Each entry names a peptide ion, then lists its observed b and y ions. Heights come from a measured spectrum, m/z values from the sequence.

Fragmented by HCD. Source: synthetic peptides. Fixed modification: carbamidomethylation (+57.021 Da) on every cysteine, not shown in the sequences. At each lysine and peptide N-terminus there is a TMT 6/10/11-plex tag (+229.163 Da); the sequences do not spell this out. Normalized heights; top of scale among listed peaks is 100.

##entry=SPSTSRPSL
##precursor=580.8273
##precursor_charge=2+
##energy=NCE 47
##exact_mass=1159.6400
              mz    Abundance [%]       annotation
==================================================
         219.134               24               y2
         316.187               60               y3
         317.202              100               b1
         423.238               18            b6 2+
         472.288                7               y4
         501.287               34               b3
         515.280               12            b8 2+
         559.320                8               y5
         602.335               35               b4
         660.367               10               y6
         689.367               21               b5
         747.400               12               y7
         844.452               35               y8
         845.468               18               b6
//

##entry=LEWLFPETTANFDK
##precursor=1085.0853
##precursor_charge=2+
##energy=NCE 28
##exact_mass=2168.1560
              mz    Abundance [%]       annotation
==================================================
         343.254               14               b1
         376.276               54               y1
         472.297               37               b2
         491.303                9               y2
         626.325                3            y9 2+
         638.371                6               y3
         658.376               33               b3
         699.859                4           y10 2+
         752.414                8               y4
         771.460               62               b4
         823.451                9               y5
         918.529              100               b5
         924.499                7               y6
        1015.581                2               b6
        1025.547               10               y7
        1144.624                6               b7
        1154.589                3               y8
        1245.672                3               b8
        1251.642               92               y9
        1346.719                2               b9
        1398.710               34              y10
        1511.794                8              y11
        1697.874                5              y12
        1793.895                5              b13
//

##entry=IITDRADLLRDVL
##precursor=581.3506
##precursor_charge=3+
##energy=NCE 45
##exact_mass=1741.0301
              mz    Abundance [%]       annotation
==================================================
         132.102               12               y1
         231.170                7               y2
         343.254               65               b1
         414.761               12            b5 2+
         450.279                2            b6 2+
         456.338               39               b2
         502.298               12               y4
         507.793              100            b7 2+
         535.819               14            y9 2+
         557.386               15               b3
         564.335               25            b8 2+
         615.382               27               y5
         620.877               11            b9 2+
         643.857                4           y11 2+
         672.413               29               b4
         700.399                6           y12 2+
         728.466               36               y6
         843.493               11               y7
         914.531               12               y8
        1014.578                2               b7
//

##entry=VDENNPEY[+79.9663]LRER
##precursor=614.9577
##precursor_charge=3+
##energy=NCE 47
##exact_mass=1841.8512
              mz    Abundance [%]       annotation
==================================================
         175.119               46               y1
         230.635                4            y3 2+
         287.177                6            y4 2+
         304.162               20               y2
         329.239               34               b1
         408.692                8            y5 2+
         444.266              100               b2
         460.263                3               y3
         521.740               17            y7 2+
         573.308               50               b3
         687.351               38               b4
         801.394               13               b5
         816.376                6               y5
        1027.489                2               b7
        1042.472                6               y7
//

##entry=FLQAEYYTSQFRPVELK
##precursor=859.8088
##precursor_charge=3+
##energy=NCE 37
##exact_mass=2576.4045
              mz    Abundance [%]       annotation
==================================================
         376.276               52               y1
         377.239               95               b1
         407.765                7            y5 2+
         485.816                4            y6 2+
         489.360               43               y2
         490.323               53               b2
         559.350                6            y7 2+
         618.381               77               b3
         623.379                2            y8 2+
         666.896                7            y9 2+
         689.418               29               b4
         798.951               12           y11 2+
         814.524              100               y5
         818.461               67               b5
         880.483               29           y12 2+
         882.451               19           b12 2+
         945.004               17           y13 2+
         970.625                3               y6
         980.523               35           y14 2+
         981.524               54               b6
        1044.552               29           y15 2+
        1045.033               47           b15 2+
        1101.094               35           y16 2+
        1101.575               45           b16 2+
        1117.693                4               y7
        1144.588               15               b7
        1245.635                8               b8
        1332.784                7               y9
        1433.831                7              y10
        1460.726                3              b10
        1596.895                7              y11
        1607.794                3              b11
        1759.958                3              y12
        1889.001                3              y13
        1960.038                3              y14
//

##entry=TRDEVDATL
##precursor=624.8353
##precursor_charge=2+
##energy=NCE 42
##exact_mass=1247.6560
              mz    Abundance [%]       annotation
==================================================
         132.102                8               y1
         233.150               11               y2
         331.218                2               b1
         366.198               22            b4 2+
         415.732                6            b5 2+
         473.246              100            b6 2+
         487.319                1               b2
         508.764                9            b7 2+
         559.288                4            b8 2+
         602.346                3               b3
         731.389                4               b4
         830.457                2               b5
         945.484               14               b6
        1016.521                2               b7
//

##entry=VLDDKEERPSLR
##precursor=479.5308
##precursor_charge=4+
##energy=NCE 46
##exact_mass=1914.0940
              mz    Abundance [%]       annotation
==================================================
         175.119               84               y1
         236.648               10            y4 2+
         288.203               11               y2
         314.698               14            y5 2+
         329.239               48               b1
         375.235               22               y3
         379.219               29            y6 2+
         415.249                6            y8 3+
         442.323               22               b2
         443.741                2            y7 2+
         453.591                4            y9 3+
         472.288              100               y4
         481.945                2            b8 3+
         514.296                2            b9 3+
         515.321               15            b5 2+
         529.628                1           y11 3+
         543.307                4           b10 3+
         557.350               43               b3
         579.842                8            b6 2+
         622.370                1            y8 2+
         628.389                2               y5
         644.363                5            b7 2+
         672.377               43               b4
         737.397                1           y10 2+
         757.432                2               y6
         793.939                3           y11 2+
         886.474                1               y7
//

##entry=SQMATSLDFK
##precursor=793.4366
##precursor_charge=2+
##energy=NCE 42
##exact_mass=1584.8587
              mz    Abundance [%]       annotation
==================================================
         317.202               65               b1
         376.276               56               y1
         445.261              100               b2
         523.344               91               y2
         576.301               67               b3
         638.371               24               y3
         647.338               45               b4
         748.386               29               b5
         751.455                8               y4
         835.418               20               b6
         838.487                9               y5
         939.535                8               y6
        1010.572                7               y7
        1063.529               24               b8
        1141.612                4               y8
//

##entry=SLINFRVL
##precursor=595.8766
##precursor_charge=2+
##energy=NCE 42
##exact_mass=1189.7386
              mz    Abundance [%]       annotation
==================================================
         132.102               14               y1
         231.170               15               y2
         317.202               47               b1
         387.271               11               y3
         430.286              100               b2
         480.795               45            b6 2+
         530.329                4            b7 2+
         534.340                8               y4
         543.370               74               b3
         648.383               16               y5
         657.413               82               b4
         761.467               16               y6
         804.482               36               b5
         874.551               16               y7
//